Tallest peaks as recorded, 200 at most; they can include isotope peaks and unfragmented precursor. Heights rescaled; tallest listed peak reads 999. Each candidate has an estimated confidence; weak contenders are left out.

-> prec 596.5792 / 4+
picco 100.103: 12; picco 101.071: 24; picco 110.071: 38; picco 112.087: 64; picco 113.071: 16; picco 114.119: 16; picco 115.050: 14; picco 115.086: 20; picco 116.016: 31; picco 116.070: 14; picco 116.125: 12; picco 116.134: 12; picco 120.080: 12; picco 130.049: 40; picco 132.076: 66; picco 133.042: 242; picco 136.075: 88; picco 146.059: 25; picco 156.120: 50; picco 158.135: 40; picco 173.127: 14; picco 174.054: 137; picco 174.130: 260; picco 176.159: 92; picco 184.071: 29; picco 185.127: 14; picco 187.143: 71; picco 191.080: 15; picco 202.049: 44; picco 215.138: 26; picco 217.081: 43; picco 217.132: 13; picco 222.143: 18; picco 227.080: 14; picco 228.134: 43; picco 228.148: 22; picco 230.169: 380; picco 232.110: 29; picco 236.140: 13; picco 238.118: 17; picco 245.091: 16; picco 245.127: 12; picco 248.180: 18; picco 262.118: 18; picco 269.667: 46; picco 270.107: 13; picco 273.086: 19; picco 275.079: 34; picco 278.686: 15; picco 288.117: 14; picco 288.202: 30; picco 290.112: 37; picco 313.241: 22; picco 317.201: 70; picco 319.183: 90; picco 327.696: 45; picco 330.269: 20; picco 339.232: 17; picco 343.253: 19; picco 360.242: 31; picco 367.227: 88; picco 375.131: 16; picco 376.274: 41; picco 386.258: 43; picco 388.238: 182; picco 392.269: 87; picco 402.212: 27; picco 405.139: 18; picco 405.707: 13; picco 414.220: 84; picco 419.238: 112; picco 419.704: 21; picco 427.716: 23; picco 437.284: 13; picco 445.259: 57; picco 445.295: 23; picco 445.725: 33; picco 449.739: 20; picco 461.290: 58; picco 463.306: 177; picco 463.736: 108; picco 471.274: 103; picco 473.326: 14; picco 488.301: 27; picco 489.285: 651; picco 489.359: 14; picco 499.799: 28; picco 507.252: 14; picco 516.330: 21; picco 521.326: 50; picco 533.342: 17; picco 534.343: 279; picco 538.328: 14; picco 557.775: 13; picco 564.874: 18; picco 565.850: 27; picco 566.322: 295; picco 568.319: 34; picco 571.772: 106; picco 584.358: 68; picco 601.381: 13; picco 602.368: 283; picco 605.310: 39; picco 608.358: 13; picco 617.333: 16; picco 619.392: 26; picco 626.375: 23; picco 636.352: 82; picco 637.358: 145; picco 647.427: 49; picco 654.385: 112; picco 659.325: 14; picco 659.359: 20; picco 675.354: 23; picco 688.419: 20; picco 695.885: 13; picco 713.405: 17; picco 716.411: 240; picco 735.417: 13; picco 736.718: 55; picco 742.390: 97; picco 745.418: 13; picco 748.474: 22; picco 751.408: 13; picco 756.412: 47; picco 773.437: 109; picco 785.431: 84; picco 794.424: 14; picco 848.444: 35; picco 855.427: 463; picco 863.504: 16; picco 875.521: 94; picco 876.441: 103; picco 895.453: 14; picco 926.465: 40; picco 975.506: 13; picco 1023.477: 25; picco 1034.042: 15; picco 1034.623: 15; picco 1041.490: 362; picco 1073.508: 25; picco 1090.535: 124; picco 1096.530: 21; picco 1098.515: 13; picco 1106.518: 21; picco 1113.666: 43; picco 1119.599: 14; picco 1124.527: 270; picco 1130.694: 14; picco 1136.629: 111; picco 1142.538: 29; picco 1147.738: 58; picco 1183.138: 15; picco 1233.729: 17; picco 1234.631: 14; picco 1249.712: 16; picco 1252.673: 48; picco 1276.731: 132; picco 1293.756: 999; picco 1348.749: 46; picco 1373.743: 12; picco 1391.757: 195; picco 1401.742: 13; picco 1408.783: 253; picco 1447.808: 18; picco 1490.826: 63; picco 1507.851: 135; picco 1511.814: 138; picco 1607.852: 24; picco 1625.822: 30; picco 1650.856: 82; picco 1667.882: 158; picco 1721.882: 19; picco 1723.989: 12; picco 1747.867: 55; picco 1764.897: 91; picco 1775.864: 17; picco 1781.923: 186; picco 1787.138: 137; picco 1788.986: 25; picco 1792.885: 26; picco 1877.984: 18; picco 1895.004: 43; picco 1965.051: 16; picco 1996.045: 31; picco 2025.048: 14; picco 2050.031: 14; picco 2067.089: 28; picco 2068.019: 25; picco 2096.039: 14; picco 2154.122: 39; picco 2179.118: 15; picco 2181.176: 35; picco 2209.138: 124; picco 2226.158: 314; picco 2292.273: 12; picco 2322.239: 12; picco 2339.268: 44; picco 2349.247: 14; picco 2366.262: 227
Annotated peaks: y3 at 419.24; y6 at 773.44; y7 at 1130.69; y7++ at 565.85; y8 at 1293.76; y9 at 1408.78; y10 at 1507.85; y11 at 1667.88; y12 at 1781.92; y13 at 1895.00; y14 at 1996.05; y15 at 2067.09; y15++ at 1034.04; b1 at 317.20; b2 at 388.24; b3 at 489.29; b4 at 602.37; b5 at 716.41; b6 at 876.44; b7 at 975.51; b8 at 1090.54; b13 at 1965.05; y3-NH3 at 402.21; y5-NH3 at 659.36; y6-NH3 at 756.41; y7-NH3 at 1113.67; y8-NH3 at 1276.73; y9-NH3 at 1391.76; y9-H2O++ at 695.89; y10-NH3 at 1490.83; y10-H2O++ at 745.42; y11-NH3 at 1650.86; y12-NH3 at 1764.90; y13-NH3 at 1877.98; b3-H2O at 471.27; b4-H2O at 584.36; b8-NH3 at 1073.51; a2 at 360.24; a3 at 461.29; a5 at 688.42; a6 at 848.44; internal TI-CO at 187.14; internal TI at 215.14; internal PF-CO at 217.13; internal IN at 228.13; internal PF at 245.13; internal NC[Carbamidomethyl] at 275.08; internal C[Carbamidomethyl]VD at 375.13; internal YK[TMT6plex] at 521.33; internal DYK[TMT6plex] at 636.35; internal VDYK[TMT6plex] at 735.42; immonium R-NH3 at 112.09; immonium F at 120.08; immonium C(cam) at 133.04; immonium Y at 136.08; cleaved tag at 230.17
Matches:
1. [TMT6plex]-SATINC[Carbamidomethyl]VDYK[TMT6plex]PTRPFR, 0.99
Calculated mass: 2382.2884 Da; Mass error: -0.3 ppm; Explained intensity: 45%; Bond coverage: 11 of 15; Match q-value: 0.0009; Organism: Nematostella vectensis

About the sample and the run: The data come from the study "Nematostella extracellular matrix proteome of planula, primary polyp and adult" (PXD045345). The sample was obtained from Nematostella vectensis. Recorded for this sample: material: decellularized mesoglea (extracellular matrix). The digesting enzyme was trypsin. The peptides were measured on Q Exactive.